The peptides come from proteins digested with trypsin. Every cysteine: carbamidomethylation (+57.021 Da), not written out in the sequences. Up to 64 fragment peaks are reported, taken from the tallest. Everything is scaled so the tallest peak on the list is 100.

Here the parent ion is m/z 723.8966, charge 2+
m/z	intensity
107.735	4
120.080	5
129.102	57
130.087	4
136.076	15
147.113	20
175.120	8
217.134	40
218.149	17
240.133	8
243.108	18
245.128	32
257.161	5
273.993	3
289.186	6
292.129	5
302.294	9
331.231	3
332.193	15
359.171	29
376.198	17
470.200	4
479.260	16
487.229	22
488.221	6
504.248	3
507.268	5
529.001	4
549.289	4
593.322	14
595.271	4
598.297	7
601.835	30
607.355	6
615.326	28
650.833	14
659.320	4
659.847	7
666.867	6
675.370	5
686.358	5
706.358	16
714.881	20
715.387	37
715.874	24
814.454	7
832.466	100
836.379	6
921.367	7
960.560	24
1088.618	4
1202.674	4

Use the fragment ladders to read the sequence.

The precursor sits at m/z 723.8966 with charge 2+, so the neutral mass is 1445.779 Da.

The y-ion series, read from the C-terminus, with a start of 19.018 (water plus a proton):
y1 147.113: +128.095 = K
y2 218.149: +71.036 = A
y3 332.193: +114.044 = N
y4 479.260: +147.067 = F
y5 607.355: +128.095 = K
y7 832.466: +225.111 = a gap consistent with P + Q
y8 960.560: +128.094 = K
y9 1088.618: +128.058 = Q
Delta (MH+ - last y): 358.17 = residues left unassigned

b series | from N-terminus | start H+ (1.007):
b2 245.128: +244.121 = a gap consistent with F + P, or L/I + M
b3 359.171: +114.043 = N
b4 487.229: +128.058 = Q
b5 615.326: +128.097 = K

Partial sequence: [244.121 Da]NQK[225.111 Da]KFNAK.

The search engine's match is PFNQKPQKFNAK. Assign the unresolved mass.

244.121 = PF (calculated 244.121)
225.111 = PQ (calculated 225.111)
Calculated mass 1445.778 Da; observed 1445.779 Da.

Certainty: 99%
Peak identities:
- F immonium, 120.080
- y1-H2O, 129.102
- y1-NH3, 130.087
- y1, 147.113
- a2, 217.134
- y2, 218.149
- internal NQ, 243.108
- b2, 245.128
- internal QK, 257.161
- y3, 332.193
- b3, 359.171
- b4-NH3, 470.200
- y4, 479.260
- b4, 487.229
- y10-NH3(2+), 593.322
- b5-NH3, 598.297
- y10(2+), 601.835
- y5, 607.355
- b5, 615.326
- y11(2+), 675.370
- internal PQKFNA, 686.358
- parent-NH3(2+), 715.387
- y7, 832.466
- y8, 960.560
- y9, 1088.618